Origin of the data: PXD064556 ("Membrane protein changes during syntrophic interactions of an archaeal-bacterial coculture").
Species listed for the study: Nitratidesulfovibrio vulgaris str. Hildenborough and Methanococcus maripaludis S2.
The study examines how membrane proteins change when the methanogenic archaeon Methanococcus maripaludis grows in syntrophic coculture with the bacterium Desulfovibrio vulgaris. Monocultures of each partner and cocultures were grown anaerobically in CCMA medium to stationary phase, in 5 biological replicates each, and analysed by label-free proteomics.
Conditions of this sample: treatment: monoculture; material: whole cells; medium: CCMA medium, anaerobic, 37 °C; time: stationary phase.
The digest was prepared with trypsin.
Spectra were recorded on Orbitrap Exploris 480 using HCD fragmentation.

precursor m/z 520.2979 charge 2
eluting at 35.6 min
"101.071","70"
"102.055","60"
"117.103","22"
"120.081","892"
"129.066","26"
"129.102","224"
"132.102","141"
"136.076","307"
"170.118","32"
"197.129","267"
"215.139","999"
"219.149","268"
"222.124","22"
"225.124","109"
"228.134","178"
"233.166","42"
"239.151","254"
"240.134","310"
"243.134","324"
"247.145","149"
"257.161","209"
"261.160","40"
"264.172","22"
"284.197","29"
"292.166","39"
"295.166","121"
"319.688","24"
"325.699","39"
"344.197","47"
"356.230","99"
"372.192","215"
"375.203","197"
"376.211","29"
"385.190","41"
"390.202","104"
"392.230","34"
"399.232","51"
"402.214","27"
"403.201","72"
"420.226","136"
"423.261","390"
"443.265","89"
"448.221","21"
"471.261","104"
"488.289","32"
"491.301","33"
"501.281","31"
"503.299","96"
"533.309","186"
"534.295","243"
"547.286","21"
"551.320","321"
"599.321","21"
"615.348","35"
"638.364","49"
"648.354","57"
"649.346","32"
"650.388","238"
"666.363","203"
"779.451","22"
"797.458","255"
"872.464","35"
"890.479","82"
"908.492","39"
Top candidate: ELFVQKYL
Assignment confidence: secure
Modifications: none
Chemical formula: C51H78N10O13
Monoisotopic mass: 1038.5750 Da
Precursor mass error: +6.0 ppm
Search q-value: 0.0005
Source protein: Aspartate-semialdehyde dehydrogenase (asd, Q6LXG0)
Taxon: Methanococcus maripaludis
Precursor neutral mass: 1038.581 Da
Cleavage: one end was not made by the enzyme
Residues the ladder does not order: E1-L2
Fragment assignments:
215.139,a2
120.081,imm. F
423.261,y3
243.134,b2
551.320,y4
136.076,imm. Y
219.149,int FV-CO
797.458,y6
534.295,y4-NH3
650.388,y5
372.192,b3-H2O
257.161,int QK
375.203,int FVQ
533.309,y4-H2O
228.134,int VQ
247.145,int FV
132.102,y1
420.226,int QKY
295.166,y2
225.124,b2-H2O
390.202,b3
471.261,b4-H2O
356.230,int VQK
503.299,int FVQK
890.479,b7-H2O
101.071,imm. Q
102.055,a1
399.232,y6 2+
233.166,int LF-CO
261.160,int LF
908.492,b7
292.166,int KY
325.699,y5 2+
488.289,int LFVQ
264.172,int KY-CO
599.321,b5-H2O